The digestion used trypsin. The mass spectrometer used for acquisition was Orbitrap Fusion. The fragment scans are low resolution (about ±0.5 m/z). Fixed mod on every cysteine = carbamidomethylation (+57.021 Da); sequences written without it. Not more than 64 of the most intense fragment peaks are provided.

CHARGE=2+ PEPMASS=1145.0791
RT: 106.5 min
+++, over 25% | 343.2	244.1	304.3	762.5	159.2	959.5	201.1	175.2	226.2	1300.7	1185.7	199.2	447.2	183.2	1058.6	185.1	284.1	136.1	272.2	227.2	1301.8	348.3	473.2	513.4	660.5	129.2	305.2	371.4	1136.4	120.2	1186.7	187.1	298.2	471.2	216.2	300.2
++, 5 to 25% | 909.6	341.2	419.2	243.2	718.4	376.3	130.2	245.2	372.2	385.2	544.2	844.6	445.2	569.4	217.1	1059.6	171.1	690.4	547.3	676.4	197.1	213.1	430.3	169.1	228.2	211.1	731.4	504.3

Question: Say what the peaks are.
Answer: y1 = 175.2, y2 = 304.3, y3 = 419.2, y4 = 547.3, y5 = 660.5, y7 = 844.6, y8 = 959.5, y9 = 1058.6, y10 = 1186.7, y11 = 1300.7, b2 = 244.1, b3 = 343.2, b6 = 690.4, b2-H2O = 226.2, b4-NH3 = 473.2, b5-NH3 = 544.2, a2 = 216.2, p-H2O^2+ = 1136.4, imm. F = 120.2, imm. W = 159.2, y9 isotope = 1059.6, y11 isotope = 1301.8

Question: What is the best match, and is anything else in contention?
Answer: NEVFAEWINKVDALIQDER (99%)

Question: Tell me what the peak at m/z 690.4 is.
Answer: m/z 690.4 is b6: the first 6 residues (NEVFAE), charge 1+.

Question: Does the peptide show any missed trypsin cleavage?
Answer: 1 missed: after K10.

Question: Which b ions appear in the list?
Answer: b2, b3 and b6.